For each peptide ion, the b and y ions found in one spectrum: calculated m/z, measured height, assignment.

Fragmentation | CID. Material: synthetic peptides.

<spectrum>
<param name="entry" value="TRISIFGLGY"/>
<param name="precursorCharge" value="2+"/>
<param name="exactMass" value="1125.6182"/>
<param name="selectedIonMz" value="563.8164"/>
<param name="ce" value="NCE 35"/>
<mz_array>182.081 239.103 258.156 286.182 352.187 371.240 388.227 409.208 444.769 458.272 473.279 513.293 556.277 571.356 669.361 718.425 756.393 775.446 869.477 888.530 945.552 1025.578</mz_array>
<intensity_array>13 51 7 1 6 3 2 16 10 5 29 1 26 24 4 29 2 12 11 100 32 1</intensity_array>
<label>"y1" "y2" "b2" "b5^2" "y3" "b3" "b7^2" "y4" "b8^2" "b4" "b9^2" "y9^2" "y5" "b5" "y6" "b6" "y7" "b7" "y8" "b8" "b9" "y9"</label>
</spectrum>

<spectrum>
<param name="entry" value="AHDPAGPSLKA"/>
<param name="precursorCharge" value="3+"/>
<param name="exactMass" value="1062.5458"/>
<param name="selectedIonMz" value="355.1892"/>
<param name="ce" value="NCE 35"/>
<mz_array>166.121 209.103 209.637 211.095 218.150 246.614 258.163 275.124 286.674 323.651 324.130 331.234 367.167 370.719 418.266 421.183 423.709 428.232 487.756 492.220 515.319 549.242 572.340 643.377 646.294 846.410</mz_array>
<intensity_array>1 2 1 1 1 12 100 31 58 13 13 7 4 4 15 9 1 4 6 44 16 37 10 1 1 1</intensity_array>
<label>"y3^2" "b2" "y4^2" "b4^2" "y2" "b5^2" "y5^2" "b6^2" "y6^2" "b7^2" "b3" "y3" "b8^2" "y8^2" "y4" "b4" "b9^2" "y9^2" "b10^2" "b5" "y5" "b6" "y6" "y7" "b7" "b9"</label>
</spectrum>

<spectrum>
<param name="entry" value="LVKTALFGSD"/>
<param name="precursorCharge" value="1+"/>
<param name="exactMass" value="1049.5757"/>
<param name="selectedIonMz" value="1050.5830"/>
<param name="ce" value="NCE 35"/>
<mz_array>341.255 425.167 442.302 513.340 538.251 609.288 626.424 710.336 773.492 830.513 838.430 917.545 937.499</mz_array>
<intensity_array>1 6 5 12 5 5 48 14 100 40 43 75 2</intensity_array>
<label>"b3" "y4" "b4" "b5" "y5" "y6" "b6" "y7" "b7" "b8" "y8" "b9" "y9"</label>
</spectrum>

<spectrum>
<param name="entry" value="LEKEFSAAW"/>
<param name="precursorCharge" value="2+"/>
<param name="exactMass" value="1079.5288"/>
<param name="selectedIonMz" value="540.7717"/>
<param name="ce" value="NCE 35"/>
<mz_array>205.097 243.134 276.134 347.171 367.690 371.229 403.208 434.203 438.727 484.230 500.271 581.272 647.340 710.314 734.372 805.409 838.409 876.446 967.452</mz_array>
<intensity_array>45 17 23 4 1 2 1 14 7 1 7 5 21 5 8 24 48 100 4</intensity_array>
<label>"y1" "b2" "y2" "y3" "b6^2" "b3" "b7^2" "y4" "b8^2" "y8^2" "b4" "y5" "b5" "y6" "b6" "b7" "y7" "b8" "y8"</label>
</spectrum>

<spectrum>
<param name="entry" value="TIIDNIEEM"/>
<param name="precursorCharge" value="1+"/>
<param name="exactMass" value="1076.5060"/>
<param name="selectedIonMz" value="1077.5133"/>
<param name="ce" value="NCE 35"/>
<mz_array>328.223 408.144 443.250 521.228 557.293 635.271 670.377 750.297 799.420 863.382 928.462 976.466</mz_array>
<intensity_array>1 4 5 7 13 31 55 16 33 27 100 5</intensity_array>
<label>"b3" "y3" "b4" "y4" "b5" "y5" "b6" "y6" "b7" "y7" "b8" "y8"</label>
</spectrum>

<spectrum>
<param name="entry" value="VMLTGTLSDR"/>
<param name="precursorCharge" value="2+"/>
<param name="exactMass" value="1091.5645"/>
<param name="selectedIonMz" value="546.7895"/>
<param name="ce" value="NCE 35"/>
<mz_array>175.119 231.116 290.146 296.158 324.669 344.200 375.193 377.178 431.735 445.248 490.262 497.255 502.269 591.310 603.317 648.331 716.401 749.379 803.433 862.463 918.460 993.503</mz_array>
<intensity_array>3 33 4 1 1 16 1 16 27 21 13 7 6 12 3 52 7 65 3 100 2 3</intensity_array>
<label>"y1" "b2" "y2" "y5^2" "y6^2" "b3" "y7^2" "y3" "y8^2" "b4" "y4" "y9^2" "b5" "y5" "b6" "y6" "b7" "y7" "b8" "y8" "b9" "y9"</label>
</spectrum>